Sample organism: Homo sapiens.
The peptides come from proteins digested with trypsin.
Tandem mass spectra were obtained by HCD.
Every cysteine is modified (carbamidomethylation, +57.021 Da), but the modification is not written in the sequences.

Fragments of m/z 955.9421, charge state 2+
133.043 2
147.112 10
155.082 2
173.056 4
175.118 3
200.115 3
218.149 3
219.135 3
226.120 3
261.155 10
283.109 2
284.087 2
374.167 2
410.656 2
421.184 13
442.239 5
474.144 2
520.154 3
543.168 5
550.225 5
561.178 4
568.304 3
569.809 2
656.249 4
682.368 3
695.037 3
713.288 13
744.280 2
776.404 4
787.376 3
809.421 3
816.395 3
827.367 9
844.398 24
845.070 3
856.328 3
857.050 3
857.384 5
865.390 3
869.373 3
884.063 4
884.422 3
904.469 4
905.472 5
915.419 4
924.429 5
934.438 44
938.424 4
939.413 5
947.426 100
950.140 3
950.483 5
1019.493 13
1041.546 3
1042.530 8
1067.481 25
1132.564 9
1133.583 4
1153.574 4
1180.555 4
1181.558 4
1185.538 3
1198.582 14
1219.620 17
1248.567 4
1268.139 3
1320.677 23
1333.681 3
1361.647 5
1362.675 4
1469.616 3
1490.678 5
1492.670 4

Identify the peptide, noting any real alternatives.
[+43.0058]-RLEECLPTGVYECNK (99%)

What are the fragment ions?
133.043 imm. C(cam)
147.112 y1
200.115 b1
261.155 y2
421.184 y3
442.239 b3
550.225 y4
713.288 y5
816.395 a6
827.367 b6-17
844.398 b6
869.373 y7
924.429 b7-17
947.426 precursor-17^2+
1067.481 y9
1180.555 y10
1181.558 b10-17
1198.582 b10
1361.647 b11
1469.616 y12
1490.678 b12

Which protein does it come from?
Histone-lysine N-methyltransferase SETDB1 (SETDB1, Q15047), residues 769 to 783.